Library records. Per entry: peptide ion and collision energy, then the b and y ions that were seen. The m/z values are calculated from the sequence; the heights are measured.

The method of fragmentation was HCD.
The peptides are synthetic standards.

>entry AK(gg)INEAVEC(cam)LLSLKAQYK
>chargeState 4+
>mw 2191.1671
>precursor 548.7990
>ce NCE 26
|ProductMz|Abundance|Ion|
|---|---|---|
|147.113|4|y1|
|310.176|4|y2|
|314.182|4|b2|
|335.680|10|b5^2|
|371.198|12|b6^2|
|419.245|6|y7^2|
|420.732|2|b7^2|
|427.266|4|b3|
|451.580|5|y11^3|
|475.787|5|y8^2|
|484.602|9|y12^3|
|508.281|2|y13^3|
|509.272|3|y4|
|532.329|8|y9^2|
|541.309|8|b4|
|612.344|33|y10^2|
|637.367|4|y5|
|670.352|39|b5|
|676.866|100|y11^2|
|678.353|7|b11^2|
|726.400|85|y12^2|
|741.389|39|b6|
|750.451|3|y6|
|761.919|15|y13^2|
|826.440|7|y14^2|
|837.483|8|y7|
|840.457|5|b7|
|950.567|6|y8|
|1063.651|3|y9|
END

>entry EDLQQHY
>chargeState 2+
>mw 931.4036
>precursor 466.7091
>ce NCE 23
|ProductMz|Abundance|Ion|
|---|---|---|
|182.081|66|y1|
|245.077|29|b2|
|288.132|23|y4^2|
|319.140|39|y2|
|344.674|51|y5^2|
|376.172|14|b6^2|
|402.188|10|y6^2|
|447.199|99|y3|
|575.257|100|y4|
|688.341|52|y5|
|751.337|24|b6|
|803.368|12|y6|
END

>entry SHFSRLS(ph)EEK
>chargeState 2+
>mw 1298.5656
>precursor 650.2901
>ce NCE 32
|ProductMz|Abundance|Ion|
|---|---|---|
|147.113|20|y1|
|225.098|100|b2|
|276.155|22|y2|
|372.167|21|b3|
|728.384|9|b6|
|1075.482|11|y8|
END

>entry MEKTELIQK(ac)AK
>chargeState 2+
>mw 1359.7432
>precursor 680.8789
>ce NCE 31
|ProductMz|Abundance|Ion|
|---|---|---|
|147.113|33|y1|
|218.150|11|y2|
|261.090|17|b2|
|388.255|22|y3|
|389.185|11|b3|
|490.233|12|b4|
|516.314|27|y4|
|550.837|55|y9^2|
|619.276|6|b5|
|629.398|29|y5|
|732.360|11|b6|
|742.482|30|y6|
|871.525|32|y7|
|972.572|100|y8|
|1100.667|27|y9|
END

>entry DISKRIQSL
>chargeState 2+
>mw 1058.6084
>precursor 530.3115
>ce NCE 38
|ProductMz|Abundance|Ion|
|---|---|---|
|132.102|7|y1|
|219.134|10|y2|
|229.118|12|b2|
|416.256|12|y7^2|
|421.248|1|b7^2|
|464.764|1|b8^2|
|472.798|4|y8^2|
|600.346|7|b5|
|616.378|12|y5|
|713.430|1|b6|
|744.473|15|y6|
|831.505|100|y7|
|841.489|6|b7|
END

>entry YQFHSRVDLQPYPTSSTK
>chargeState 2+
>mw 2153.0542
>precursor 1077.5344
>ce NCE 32
|ProductMz|Abundance|Ion|
|---|---|---|
|248.160|6|y2|
|292.129|9|b2|
|335.193|9|y3|
|422.225|15|y4|
|620.325|100|y6|
|637.817|18|b10^2|
|686.344|6|b11^2|
|767.875|9|b12^2|
|783.388|6|y7|
|819.390|6|b6|
|858.439|6|y15^2|
|880.441|58|y8|
|931.973|9|y16^2|
|1008.500|6|y9|
|1033.485|30|b8|
|1121.584|12|y10|
|1146.569|9|b9|
|1274.628|55|b10|
|1534.744|21|b12|
END

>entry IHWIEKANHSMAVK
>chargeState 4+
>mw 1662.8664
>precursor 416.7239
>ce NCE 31
|ProductMz|Abundance|Ion|
|---|---|---|
|147.113|96|y1|
|246.181|30|y2|
|251.150|100|b2|
|268.149|2|y5^2|
|317.218|32|y3|
|329.180|2|y9^3|
|377.202|8|b9^3|
|393.700|9|y7^2|
|404.229|2|b6^2|
|406.212|12|b10^3|
|429.219|21|y8^2|
|437.230|69|b3|
|448.259|23|y4|
|493.266|24|y9^2|
|517.601|46|y13^3|
|535.291|41|y5|
|550.314|9|b4|
|557.787|12|y10^2|
|565.299|10|b9^2|
|614.329|18|y11^2|
|672.350|13|y6|
|679.356|3|b5|
|707.369|12|y12^2|
|786.393|9|y7|
|857.430|13|y8|
END

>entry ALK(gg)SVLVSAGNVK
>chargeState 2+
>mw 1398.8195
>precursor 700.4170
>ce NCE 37
|ProductMz|Abundance|Ion|
|---|---|---|
|147.113|37|y1|
|185.128|18|b2|
|246.181|14|y2|
|360.224|17|y3|
|417.246|41|y4|
|427.266|81|b3|
|488.283|42|y5|
|514.298|10|b4|
|575.315|100|y6|
|608.356|7|y11^2|
|674.383|68|y7|
|787.467|68|y8|
|886.536|39|y9|
|973.568|92|y10|
|1215.706|11|y11|
END

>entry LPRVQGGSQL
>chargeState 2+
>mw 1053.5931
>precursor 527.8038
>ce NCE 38
|ProductMz|Abundance|Ion|
|---|---|---|
|132.102|50|y1|
|211.144|4|b2|
|260.160|8|y2|
|297.690|4|b5^2|
|326.200|6|b6^2|
|347.193|2|y3|
|354.711|5|b7^2|
|367.245|30|b3|
|462.257|1|b9^2|
|466.314|16|b4|
|594.372|56|b5|
|651.394|30|b6|
|708.415|100|b7|
|795.447|74|b8|
|844.464|11|y8|
|923.506|36|b9|
|941.516|29|y9|
END

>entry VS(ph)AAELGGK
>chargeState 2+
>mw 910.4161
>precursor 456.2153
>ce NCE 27
|ProductMz|Abundance|Ion|
|---|---|---|
|147.113|10|y1|
|204.134|16|y2|
|261.156|65|y3|
|267.074|30|b2|
|287.663|8|y6^2|
|323.182|2|y7^2|
|338.111|3|b3|
|374.240|69|y4|
|503.282|54|y5|
|574.320|100|y6|
|645.357|94|y7|
|812.355|89|y8|
END